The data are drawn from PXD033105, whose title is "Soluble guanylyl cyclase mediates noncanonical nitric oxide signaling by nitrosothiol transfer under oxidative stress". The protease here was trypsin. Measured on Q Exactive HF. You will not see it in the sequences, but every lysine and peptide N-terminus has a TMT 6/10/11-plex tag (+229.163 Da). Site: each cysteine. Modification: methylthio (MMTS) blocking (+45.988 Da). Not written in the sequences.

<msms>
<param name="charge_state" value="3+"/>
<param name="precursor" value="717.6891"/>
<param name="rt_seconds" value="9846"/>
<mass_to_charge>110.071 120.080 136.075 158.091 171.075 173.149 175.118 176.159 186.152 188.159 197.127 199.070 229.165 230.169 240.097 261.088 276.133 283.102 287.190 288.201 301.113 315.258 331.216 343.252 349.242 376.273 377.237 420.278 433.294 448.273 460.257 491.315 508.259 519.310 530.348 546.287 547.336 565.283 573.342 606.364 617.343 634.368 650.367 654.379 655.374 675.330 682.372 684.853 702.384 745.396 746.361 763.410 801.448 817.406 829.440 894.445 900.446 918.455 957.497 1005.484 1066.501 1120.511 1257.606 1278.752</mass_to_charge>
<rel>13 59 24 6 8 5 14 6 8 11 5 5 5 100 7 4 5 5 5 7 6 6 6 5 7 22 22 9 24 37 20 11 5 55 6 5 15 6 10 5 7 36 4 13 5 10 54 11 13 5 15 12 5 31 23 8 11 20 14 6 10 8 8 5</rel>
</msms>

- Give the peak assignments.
  120.080 imm. F | 136.075 imm. Y | 230.169 tag ion | 261.088 ME internal | 276.133 FQ internal | 301.113 QGD internal | 349.242 a1 | 376.273 y1 | 377.237 b1 | 420.278 a2 | 433.294 y2 | 448.273 b2 | 491.315 a3 | 519.310 b3 | 547.336 y3 | 617.343 y4-NH3 | 634.368 y4 | 654.379 a4 | 682.372 b4 | 745.396 y5-H2O | 763.410 y5 | 801.448 a5 | 829.440 b5 | 894.445 y6 | 957.497 b6 | 1066.501 y8 | 1257.606 b9

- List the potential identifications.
  #1 FAAYFQQGDMESNGK - secure

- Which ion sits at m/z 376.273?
  m/z 376.273 = y1; the last residue (K), charge 1+.

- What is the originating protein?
  Glucose-6-phosphate isomerase (Gpi, P06745, Mus musculus), residues 348 to 362 (not unique: other genes encoding it, 1).

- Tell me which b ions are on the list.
  b1, b2, b3, b4, b5, b6 and b9.

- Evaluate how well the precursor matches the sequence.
  Taking 717.6909 as the calculated m/z, the error equals -2.5 ppm.